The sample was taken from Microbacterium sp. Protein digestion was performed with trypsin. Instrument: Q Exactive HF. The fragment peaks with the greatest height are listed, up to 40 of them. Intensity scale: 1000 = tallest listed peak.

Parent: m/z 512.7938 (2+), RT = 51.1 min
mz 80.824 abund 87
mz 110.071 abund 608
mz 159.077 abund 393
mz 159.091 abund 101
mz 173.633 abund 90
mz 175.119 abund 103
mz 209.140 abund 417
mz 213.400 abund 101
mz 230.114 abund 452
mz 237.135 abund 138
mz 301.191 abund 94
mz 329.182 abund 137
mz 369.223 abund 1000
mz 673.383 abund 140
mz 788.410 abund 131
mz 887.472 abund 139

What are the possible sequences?
TGAVVLDPPR
Confidence in the match: 99%
Next best: n/a

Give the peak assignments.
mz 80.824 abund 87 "?"
mz 110.071 abund 608 "?"
mz 159.077 abund 393 "b_2"
mz 159.091 abund 101 "?"
mz 173.633 abund 90 "?"
mz 175.119 abund 103 "y_1"
mz 209.140 abund 417 "?"
mz 213.400 abund 101 "?"
mz 230.114 abund 452 "b_3"
mz 237.135 abund 138 "?"
mz 301.191 abund 94 "?"
mz 329.182 abund 137 "b_4"
mz 369.223 abund 1000 "y_3"
mz 673.383 abund 140 "?"
mz 788.410 abund 131 "?"
mz 887.472 abund 139 "?"

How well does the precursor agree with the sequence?
Compared with the calculated m/z (512.7929), the error amounts to +1.7 ppm.

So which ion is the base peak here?
The annotation at m/z 369.223 is y_3, which stands for the last 3 residues (PPR), charge 1+.